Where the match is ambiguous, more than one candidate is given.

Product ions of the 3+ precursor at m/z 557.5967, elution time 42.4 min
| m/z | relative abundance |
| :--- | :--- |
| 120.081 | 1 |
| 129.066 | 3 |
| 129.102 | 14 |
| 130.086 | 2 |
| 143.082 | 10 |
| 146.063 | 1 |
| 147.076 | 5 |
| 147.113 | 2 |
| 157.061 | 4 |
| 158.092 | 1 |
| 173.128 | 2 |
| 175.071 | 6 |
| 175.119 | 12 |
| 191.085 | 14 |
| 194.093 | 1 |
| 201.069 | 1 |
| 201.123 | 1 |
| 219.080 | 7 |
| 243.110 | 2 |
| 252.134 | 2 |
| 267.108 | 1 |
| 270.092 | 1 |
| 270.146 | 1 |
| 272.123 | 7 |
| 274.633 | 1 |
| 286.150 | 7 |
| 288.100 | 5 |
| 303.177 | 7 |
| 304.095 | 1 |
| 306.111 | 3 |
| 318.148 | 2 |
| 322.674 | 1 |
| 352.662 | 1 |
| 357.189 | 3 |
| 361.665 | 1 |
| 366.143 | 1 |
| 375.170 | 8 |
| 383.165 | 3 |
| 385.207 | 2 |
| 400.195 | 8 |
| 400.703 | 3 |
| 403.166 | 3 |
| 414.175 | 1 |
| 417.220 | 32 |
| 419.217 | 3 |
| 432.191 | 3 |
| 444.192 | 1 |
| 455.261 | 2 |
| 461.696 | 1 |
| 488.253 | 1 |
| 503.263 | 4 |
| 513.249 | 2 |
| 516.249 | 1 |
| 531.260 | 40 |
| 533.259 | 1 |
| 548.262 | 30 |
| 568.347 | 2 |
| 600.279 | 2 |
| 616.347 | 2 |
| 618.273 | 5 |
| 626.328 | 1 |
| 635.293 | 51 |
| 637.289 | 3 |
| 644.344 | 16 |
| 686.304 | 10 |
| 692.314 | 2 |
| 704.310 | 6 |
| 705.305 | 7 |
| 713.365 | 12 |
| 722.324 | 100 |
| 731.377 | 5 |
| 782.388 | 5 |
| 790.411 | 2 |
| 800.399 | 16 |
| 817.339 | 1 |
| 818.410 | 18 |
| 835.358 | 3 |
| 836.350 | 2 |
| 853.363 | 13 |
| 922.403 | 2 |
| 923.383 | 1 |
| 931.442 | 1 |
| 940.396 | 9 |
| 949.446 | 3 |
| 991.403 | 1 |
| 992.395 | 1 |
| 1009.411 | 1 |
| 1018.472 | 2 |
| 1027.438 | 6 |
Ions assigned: 722.324 = y(6); 635.293 = y(5); 531.260 = b(5); 417.220 = y(3); 548.262 = y(4); 818.410 = b(8); 644.344 = b(6); 800.399 = b(8)-H2O; 191.085 = internal-SM-CO; 853.363 = y(7); 713.365 = b(7)-H2O; 175.119 = y(1); 940.396 = y(8); 375.170 = b(3); 400.195 = y(3)-NH3; 286.150 = y(2)-NH3; 272.123 = internal-DGV; 303.177 = y(2); 705.305 = y(6)-NH3; 219.080 = internal-SM; 175.071 = internal-SS; 1027.438 = y(9); 704.310 = y(6)-H2O; 147.076 = internal-SS-CO; 731.377 = b(7); 618.273 = y(5)-NH3; 288.100 = internal-SSM-H2O; 503.263 = a(5); 157.061 = internal-SS-H2O; 949.446 = b(9); 403.166 = internal-MDGV; 357.189 = b(7)-H2O 2+; 306.111 = internal-SSM; 400.703 = b(8)-H2O 2+; 835.358 = y(7)-H2O; 432.191 = b(4); 385.207 = internal-DGVL; 790.411 = a(8); 616.347 = a(6); 1018.472 = b(10)-H2O; 243.110 = internal-NQ; 513.249 = b(5)-H2O; 318.148 = y(5) 2+; 173.128 = internal-LS-CO; 1009.411 = y(9)-H2O; 626.328 = b(6)-H2O; 158.092 = y(1)-NH3; 461.696 = y(8)-H2O 2+; 361.665 = y(6) 2+; 414.175 = b(4)-H2O; 304.095 = internal-MDG; 352.662 = y(6)-H2O 2+; 201.069 = internal-SM-H2O; 274.633 = y(4) 2+; 931.442 = b(9)-H2O; 201.123 = internal-LS; 322.674 = b(6) 2+
Top candidate: KMDGVLSSMSSMNQR - probable
Modifications: none; Explained intensity: 86%; Bond coverage: 12 of 14; Protein: DCC-interacting protein 13-beta (appl2.L, Q642Q2); Protein positions: 221-235; Taxon: Xenopus laevis; Residues the ladder does not order: K1-D3

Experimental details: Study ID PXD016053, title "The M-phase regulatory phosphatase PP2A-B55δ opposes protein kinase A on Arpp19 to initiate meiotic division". Sample: Xenopus laevis. Proteins were subjected to digestion with trypsin. The peptides were measured on Q Exactive Plus.